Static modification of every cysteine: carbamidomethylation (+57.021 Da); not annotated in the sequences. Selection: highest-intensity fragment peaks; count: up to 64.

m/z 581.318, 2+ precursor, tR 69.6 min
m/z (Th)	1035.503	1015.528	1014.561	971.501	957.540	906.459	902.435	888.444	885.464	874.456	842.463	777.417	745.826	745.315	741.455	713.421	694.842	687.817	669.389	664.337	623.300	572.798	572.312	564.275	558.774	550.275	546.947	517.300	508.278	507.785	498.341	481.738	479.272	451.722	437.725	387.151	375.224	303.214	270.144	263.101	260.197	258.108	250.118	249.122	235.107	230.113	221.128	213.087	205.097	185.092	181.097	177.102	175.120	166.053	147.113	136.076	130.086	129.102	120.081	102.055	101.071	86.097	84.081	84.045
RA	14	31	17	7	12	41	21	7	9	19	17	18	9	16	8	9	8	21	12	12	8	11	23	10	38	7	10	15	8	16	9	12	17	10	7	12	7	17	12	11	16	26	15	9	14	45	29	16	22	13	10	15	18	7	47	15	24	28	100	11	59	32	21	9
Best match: FGSEERPVLK (confident)
Mods: none
Share of listed intensity explained: 42%
Cleavages seen: 5 of 9
Precursor neutral mass: 1160.621 Da
Residues whose order the peaks leave open: S3-E4, E5-V8
Annotation:
- 147.11: y1
- 260.20: y2
- 741.46: y6
- 957.54: y8
- 479.27: y8 2+
- 1014.56: y9
- 507.79: y9 2+
- 205.10: b2
- 902.44: b8
- 451.72: b8 2+
- 1015.53: b9
- 129.10: y1-H2O
- 130.09: y1-NH3
- 177.10: a2
- 572.31: parent-H2O 2+
- 572.80: parent-NH3 2+
- 84.05: imm E-H2O
- 84.08: imm K-NH3
- 86.10: imm L/I
- 102.06: imm E
- 120.08: imm F

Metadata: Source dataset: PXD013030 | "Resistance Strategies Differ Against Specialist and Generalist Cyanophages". The sample: organism: Synechococcus; treatment: uninfected. The protease used was trypsin. Acquisition details: instrument Q Exactive, fragmentation HCD.